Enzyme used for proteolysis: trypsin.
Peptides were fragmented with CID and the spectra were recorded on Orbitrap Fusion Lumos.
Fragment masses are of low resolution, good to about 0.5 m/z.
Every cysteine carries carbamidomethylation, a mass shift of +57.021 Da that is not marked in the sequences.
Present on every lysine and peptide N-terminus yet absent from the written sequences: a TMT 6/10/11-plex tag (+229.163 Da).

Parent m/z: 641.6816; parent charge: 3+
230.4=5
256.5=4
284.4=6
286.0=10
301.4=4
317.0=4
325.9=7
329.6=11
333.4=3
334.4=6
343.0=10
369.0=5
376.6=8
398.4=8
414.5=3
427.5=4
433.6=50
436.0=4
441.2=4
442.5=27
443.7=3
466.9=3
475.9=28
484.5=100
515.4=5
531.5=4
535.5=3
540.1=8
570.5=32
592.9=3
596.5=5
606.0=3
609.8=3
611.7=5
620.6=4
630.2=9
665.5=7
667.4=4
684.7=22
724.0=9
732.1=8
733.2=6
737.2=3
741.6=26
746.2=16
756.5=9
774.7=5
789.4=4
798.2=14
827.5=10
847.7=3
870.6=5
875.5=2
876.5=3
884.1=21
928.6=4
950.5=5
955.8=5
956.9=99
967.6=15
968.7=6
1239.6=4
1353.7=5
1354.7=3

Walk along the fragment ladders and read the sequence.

Given a precursor m/z of 641.6816 and a charge of 3+, the neutral mass equals 1922.023 Da.

y series, C-terminal end first, starting from the mass of water plus a proton (19.018):
y1 376.6: +357.6 = K(+229.16)
y2 433.6: +57.0 = G
y3 570.5: +136.9 = H
y4 684.7: +114.2 = N
y5 870.6: +185.9 = W
y6 967.6: +97.0 = P
From: last y ion; to: whole peptide (MH+); difference: 955.4 = a gap, not read here

b series (read from the N-terminus; start 1.007, a proton):
b1 329.6: +328.6 = V with the terminal +229.16
b2 442.5: +112.9 = L/I
b4 596.5: +154.0 = a gap that could be G + P
b5 756.5: +160.0 = C(+57.02)
b6 827.5: +71.0 = A
b7 956.9: +129.4 = E

Putting the steps together: VL<154.0>CAEPWNHGK. This is not a full sequence. Read L as L or I.

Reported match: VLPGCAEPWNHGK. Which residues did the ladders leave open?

154.0 Da is PG, whose residues add up to 154.074.
The whole peptide comes to 1922.024 Da, against 1922.023 measured.

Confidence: 0.99
Fragment matches: 376.6 y1, 433.6 y2, 570.5 y3, 286.0 y3++, 684.7 y4, 343.0 y4++, 870.6 y5, 436.0 y5++, 967.6 y6, 484.5 y6++, 741.6 y11++, 798.2 y12++, 329.6 b1, 442.5 b2, 596.5 b4, 756.5 b5, 827.5 b6, 956.9 b7, 620.6 b9++, 746.2 b11++, 774.7 b12++, 301.4 a1, 968.7 y6 13C